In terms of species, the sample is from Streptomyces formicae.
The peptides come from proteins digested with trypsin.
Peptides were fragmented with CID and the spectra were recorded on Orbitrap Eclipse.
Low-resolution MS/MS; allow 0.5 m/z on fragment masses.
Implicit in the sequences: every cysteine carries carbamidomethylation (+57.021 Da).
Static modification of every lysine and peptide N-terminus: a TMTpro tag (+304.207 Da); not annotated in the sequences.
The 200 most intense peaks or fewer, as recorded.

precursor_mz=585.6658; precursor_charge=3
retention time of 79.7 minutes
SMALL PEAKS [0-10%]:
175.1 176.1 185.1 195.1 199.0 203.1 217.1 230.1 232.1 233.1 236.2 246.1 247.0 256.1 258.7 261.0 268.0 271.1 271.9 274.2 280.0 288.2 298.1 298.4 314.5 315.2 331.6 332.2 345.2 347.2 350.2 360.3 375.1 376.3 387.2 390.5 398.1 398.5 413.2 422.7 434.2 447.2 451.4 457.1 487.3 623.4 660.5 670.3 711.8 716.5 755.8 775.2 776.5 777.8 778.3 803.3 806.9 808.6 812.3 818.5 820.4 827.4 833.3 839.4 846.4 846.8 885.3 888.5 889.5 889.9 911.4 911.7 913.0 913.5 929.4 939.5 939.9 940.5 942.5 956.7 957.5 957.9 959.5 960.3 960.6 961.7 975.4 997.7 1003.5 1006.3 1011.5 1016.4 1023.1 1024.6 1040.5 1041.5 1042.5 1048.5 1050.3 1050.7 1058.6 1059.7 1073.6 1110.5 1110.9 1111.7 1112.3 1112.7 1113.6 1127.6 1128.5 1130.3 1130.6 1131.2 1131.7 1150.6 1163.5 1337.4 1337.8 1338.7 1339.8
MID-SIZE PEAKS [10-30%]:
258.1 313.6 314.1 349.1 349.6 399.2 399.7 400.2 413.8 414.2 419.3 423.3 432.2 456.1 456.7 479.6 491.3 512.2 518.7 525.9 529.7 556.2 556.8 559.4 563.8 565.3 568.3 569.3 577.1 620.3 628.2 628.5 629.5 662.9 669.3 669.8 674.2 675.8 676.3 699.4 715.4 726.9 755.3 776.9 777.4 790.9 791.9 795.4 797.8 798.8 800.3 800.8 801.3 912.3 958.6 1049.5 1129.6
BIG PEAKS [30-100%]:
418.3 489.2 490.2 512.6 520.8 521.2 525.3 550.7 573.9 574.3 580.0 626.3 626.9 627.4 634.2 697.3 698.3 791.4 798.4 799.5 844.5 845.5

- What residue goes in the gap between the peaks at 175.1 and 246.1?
  Observed 71.0, residue mass 71.0, matched to alanine (A).

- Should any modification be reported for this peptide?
  Nope.

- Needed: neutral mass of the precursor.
  That works out to 1753.976 Da: (m/z − 1.00728) × 3.

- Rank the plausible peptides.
  * IPLSELTAHGWAR, confident

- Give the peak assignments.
  y1 at 175.1, y2 at 246.1, y6^2+ at 349.1, y7^2+ at 399.7, y3-18 or y11^3+ at 414.2, b1 at 418.3, b1 iso1 at 419.3, y3 at 432.2, y8^2+ at 456.7, a2 at 487.3, y4 at 489.2, y9^2+ at 520.8, b8^2+ at 565.3, precursor-18^3+ at 580.0, y5 at 626.3, b9^2+ at 634.2, y12^2+ at 669.8, y6 at 697.3, y6 iso1 at 698.3, b4 at 715.4, b11^2+ at 755.3, b12^2+ at 791.4, y7 at 798.4, b5 at 844.5, b5 iso1 at 845.5, b6 at 957.5, y9 at 1040.5, b7 at 1058.6, b8-18 at 1111.7, y10 at 1127.6, y10 iso1 at 1128.5, b8 at 1129.6, y12 at 1337.8

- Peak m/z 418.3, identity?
  What appears at m/z 418.3 is b1, namely the first residue (I), charge 1+.

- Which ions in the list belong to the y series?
  y1, y2, y3, y4, y5, y6, y7, y8, y9, y10 and y12.

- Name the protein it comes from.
  histidinol-phosphate transaminase (KY5_0513, A0A291Q1B5), residues 148 to 160.

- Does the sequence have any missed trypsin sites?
  No site was missed.